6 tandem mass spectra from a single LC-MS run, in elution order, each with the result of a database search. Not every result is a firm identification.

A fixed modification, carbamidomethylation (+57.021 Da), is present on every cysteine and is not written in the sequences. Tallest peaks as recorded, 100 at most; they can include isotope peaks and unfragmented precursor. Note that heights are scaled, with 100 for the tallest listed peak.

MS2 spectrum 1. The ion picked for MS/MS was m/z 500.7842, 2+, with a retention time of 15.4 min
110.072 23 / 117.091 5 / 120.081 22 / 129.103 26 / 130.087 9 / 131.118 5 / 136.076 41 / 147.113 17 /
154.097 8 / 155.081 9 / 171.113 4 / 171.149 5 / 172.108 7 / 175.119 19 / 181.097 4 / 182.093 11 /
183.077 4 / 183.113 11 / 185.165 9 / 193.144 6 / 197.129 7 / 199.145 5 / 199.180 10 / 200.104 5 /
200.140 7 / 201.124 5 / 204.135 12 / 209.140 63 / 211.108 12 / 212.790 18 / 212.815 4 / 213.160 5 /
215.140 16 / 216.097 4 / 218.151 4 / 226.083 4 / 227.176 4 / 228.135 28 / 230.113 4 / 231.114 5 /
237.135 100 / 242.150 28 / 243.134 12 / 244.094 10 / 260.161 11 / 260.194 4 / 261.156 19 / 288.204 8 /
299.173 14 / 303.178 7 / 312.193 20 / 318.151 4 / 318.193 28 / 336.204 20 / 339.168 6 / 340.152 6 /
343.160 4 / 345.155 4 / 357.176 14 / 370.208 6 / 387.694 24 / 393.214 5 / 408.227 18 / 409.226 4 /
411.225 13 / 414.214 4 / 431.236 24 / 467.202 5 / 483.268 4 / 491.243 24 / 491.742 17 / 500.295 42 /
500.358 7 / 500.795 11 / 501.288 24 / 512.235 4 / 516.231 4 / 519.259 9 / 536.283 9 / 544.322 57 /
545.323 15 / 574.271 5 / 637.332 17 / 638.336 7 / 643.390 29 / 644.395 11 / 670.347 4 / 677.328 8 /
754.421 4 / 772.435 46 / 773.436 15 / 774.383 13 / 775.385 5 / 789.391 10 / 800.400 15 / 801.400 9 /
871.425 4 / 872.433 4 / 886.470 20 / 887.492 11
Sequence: LNEVLQQR isolated at M+1
Probability correct: 99%
Other candidates: none found
Formula: C42H74N14O14
Annotated peaks:
544.322 → y4
772.435 → y6
643.390 → y5
228.135 → b2
431.236 → y3
886.470 → y7
175.119 → y1
773.436 → y6 iso1
545.323 → y4 iso1
357.176 → b3
211.108 → b2-NH3
644.395 → y5 iso1
303.178 → y2
200.140 → a2
339.168 → b3-H2O
370.208 → internal-LQQ
340.152 → b3-NH3
754.421 → y6-H2O
414.214 → y3-NH3
343.160 → internal-NEV

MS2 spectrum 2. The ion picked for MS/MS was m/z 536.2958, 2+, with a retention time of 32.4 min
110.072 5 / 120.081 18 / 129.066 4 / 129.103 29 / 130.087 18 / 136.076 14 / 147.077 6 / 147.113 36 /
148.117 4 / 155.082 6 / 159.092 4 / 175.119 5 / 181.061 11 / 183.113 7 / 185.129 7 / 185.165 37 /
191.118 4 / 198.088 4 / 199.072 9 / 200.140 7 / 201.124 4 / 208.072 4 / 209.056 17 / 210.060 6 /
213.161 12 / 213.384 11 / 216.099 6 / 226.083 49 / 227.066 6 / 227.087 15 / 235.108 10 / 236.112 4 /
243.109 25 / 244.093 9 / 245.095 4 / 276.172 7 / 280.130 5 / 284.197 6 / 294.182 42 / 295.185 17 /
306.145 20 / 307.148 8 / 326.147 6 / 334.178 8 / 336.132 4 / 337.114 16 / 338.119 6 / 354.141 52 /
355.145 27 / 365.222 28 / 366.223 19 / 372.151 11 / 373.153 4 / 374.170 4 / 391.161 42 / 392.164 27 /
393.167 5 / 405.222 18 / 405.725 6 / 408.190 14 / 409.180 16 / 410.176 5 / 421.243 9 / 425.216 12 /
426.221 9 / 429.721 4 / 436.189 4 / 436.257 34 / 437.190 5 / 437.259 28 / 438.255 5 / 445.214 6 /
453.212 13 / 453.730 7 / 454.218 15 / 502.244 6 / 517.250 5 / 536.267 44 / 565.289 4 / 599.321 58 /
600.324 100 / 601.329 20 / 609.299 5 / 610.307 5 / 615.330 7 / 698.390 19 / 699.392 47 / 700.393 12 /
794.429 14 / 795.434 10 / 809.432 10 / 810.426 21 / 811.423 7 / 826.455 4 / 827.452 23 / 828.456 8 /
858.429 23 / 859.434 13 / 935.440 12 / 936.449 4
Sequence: LVGWLHAM(+15.99)K isolated at M+1
Probability correct: 70%
Other candidates: none found
Annotated peaks:
185.165 → a2
147.113 → y1
129.103 → y1-H2O
243.109 → y4-NH3 2+
858.429 → y7
130.087 → y1-NH3
794.429 → y7-CH4SO
859.434 → y7 iso1
213.161 → b2
795.434 → y7-CH4SO iso1
615.330 → y5
502.244 → y4
438.255 → b4-H2O
110.072 → imm(H)
429.721 → y7 2+
159.092 → imm(W)
148.117 → y1 iso1

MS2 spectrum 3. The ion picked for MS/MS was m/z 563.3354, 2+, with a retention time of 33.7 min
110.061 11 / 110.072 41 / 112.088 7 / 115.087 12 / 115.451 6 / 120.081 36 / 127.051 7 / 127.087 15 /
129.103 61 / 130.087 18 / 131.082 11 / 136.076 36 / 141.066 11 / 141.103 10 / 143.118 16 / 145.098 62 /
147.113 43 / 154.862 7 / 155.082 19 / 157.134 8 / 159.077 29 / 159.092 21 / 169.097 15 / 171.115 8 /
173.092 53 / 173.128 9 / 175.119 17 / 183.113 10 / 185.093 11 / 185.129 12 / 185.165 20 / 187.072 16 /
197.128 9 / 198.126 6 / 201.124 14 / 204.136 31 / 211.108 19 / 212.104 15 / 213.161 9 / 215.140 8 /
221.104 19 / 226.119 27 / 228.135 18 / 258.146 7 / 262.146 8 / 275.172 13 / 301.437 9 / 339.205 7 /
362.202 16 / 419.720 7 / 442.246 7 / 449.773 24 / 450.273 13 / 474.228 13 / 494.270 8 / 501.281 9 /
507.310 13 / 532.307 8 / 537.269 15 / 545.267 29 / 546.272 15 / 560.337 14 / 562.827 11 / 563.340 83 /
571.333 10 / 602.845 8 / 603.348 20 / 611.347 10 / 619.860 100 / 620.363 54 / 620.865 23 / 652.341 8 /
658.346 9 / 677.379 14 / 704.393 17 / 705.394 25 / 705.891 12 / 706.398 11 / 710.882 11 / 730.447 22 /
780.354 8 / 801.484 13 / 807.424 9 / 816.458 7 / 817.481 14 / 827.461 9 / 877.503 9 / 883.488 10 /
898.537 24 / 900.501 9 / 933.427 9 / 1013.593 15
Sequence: LNPAAVATLQK
Probability correct: 90%
Other candidates: none found
Formula: C50H88N14O15
Annotated peaks:
129.103 → y1-H2O
147.113 → y1
449.773 → y9 2+
898.537 → y9
730.447 → y7
211.108 → b2-NH3
228.135 → b2
130.087 → y1-NH3
560.337 → y5
275.172 → y2
801.484 → y8
450.273 → y9 2+ iso1
258.146 → y2-NH3

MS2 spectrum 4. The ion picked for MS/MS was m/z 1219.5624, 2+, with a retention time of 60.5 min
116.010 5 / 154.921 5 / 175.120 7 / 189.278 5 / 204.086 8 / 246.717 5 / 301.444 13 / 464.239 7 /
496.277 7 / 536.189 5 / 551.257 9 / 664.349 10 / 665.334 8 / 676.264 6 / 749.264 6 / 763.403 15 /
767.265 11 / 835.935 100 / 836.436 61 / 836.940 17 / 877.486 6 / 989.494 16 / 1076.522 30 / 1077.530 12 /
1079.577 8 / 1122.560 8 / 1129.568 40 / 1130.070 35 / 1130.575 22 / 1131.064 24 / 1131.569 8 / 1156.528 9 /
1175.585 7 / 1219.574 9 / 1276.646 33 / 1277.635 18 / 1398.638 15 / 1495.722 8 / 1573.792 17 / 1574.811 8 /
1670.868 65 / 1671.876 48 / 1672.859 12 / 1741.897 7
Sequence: SDEFGCAPPTVTVSPEESITASR isolated at M+1
Probability correct: 90%
Other candidates: none found
Formula: C102H161N27O40S
Annotated peaks:
835.935 → y16 2+
1670.868 → y16
836.436 → y16 2+ iso1
1671.876 → y16 iso1
1276.646 → y12
1076.522 → y10
836.940 → y16 2+ iso2
1573.792 → y15
989.494 → y9
763.403 → y7
1077.530 → y10 iso1
767.265 → b7
175.120 → y1
1175.585 → y11
1741.897 → y17
496.277 → internal-PPTVT
749.264 → b7-H2O
536.189 → b5

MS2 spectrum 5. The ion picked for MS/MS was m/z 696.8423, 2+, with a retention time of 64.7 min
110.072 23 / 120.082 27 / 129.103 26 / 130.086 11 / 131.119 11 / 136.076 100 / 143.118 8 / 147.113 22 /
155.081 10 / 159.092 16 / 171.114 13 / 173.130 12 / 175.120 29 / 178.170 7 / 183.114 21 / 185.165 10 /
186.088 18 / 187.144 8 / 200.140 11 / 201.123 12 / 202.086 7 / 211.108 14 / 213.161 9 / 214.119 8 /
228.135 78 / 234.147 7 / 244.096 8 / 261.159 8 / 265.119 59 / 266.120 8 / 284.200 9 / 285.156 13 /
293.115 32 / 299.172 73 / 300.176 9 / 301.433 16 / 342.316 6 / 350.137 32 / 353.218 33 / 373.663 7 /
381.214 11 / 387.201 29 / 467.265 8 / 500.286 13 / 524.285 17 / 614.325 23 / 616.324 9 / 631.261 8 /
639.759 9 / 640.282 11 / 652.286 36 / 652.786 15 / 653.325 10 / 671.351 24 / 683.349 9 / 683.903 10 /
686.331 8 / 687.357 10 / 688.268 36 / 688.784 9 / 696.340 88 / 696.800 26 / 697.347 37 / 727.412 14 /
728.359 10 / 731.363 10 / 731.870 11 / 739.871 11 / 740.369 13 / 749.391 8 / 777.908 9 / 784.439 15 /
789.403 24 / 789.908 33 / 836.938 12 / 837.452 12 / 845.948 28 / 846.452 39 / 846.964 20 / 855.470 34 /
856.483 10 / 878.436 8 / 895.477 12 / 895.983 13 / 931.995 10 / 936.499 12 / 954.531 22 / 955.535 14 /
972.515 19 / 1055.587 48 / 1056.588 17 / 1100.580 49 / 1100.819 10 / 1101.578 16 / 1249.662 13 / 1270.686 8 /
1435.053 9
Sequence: YEGASTIFGPHTL
Probability correct: 99%
Other candidates: none found
Formula: C64H93N15O20
Annotated peaks:
136.076 → imm(Y)
265.119 → a2
1100.580 → y11
293.115 → b2
350.137 → b3
120.082 → imm(F)
671.351 → y6
110.072 → imm(H)
972.515 → y9
524.285 → y5
1101.578 → y11 iso1
784.439 → y7
266.120 → a2 iso1
467.265 → y4

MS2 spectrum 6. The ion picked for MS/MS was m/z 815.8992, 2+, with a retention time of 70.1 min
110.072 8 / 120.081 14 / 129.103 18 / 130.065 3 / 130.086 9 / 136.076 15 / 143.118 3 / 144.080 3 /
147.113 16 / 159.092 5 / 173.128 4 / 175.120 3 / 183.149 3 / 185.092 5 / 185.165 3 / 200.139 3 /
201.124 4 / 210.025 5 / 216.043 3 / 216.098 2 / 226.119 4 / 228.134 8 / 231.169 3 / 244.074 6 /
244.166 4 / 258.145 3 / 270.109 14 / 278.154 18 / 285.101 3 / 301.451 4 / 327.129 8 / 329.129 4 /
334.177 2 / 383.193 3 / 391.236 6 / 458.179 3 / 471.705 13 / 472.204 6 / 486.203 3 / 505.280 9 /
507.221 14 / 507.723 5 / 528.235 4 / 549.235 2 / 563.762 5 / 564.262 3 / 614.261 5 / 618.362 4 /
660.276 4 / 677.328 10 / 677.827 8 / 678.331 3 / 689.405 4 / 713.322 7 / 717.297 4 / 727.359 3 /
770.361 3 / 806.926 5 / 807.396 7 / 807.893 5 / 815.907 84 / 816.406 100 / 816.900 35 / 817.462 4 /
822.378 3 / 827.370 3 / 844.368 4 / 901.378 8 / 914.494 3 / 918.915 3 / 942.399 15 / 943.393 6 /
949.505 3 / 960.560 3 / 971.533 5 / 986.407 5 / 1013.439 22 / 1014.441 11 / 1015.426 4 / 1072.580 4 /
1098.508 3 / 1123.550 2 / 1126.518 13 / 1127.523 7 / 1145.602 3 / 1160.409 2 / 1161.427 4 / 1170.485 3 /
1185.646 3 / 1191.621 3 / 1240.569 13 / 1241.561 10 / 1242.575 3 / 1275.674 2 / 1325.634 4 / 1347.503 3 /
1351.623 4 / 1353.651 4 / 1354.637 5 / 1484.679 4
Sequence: M(+15.99)NLE(-18.01)QVNDAINLMK
Probability correct: 75%
Other candidates: none found
Annotated peaks:
816.406 → precursor 2+ iso1
815.907 → precursor 2+
1013.439 → b9
129.103 → y1-H2O
278.154 → y2
147.113 → y1
942.399 → b8
1126.518 → b10
1240.569 → b11
1014.441 → b9 iso1
505.280 → y4
130.086 → y1-NH3
807.396 → precursor-NH3 2+
713.322 → b6
1127.523 → b10 iso1
244.074 → b2-H2O
391.236 → y3
614.261 → b5
807.893 → precursor-NH3 2+ iso1
1484.679 → b13
1353.651 → b12
689.405 → y6
618.362 → y5
486.203 → b4
827.370 → b7
1145.602 → y10

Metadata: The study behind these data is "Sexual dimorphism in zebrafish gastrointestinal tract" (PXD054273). This sample is of Danio rerio origin. Conditions of this sample: material: gastrointestinal tract. The digest was prepared with trypsin. The spectra come from Q Exactive HF, and fragmentation was by HCD.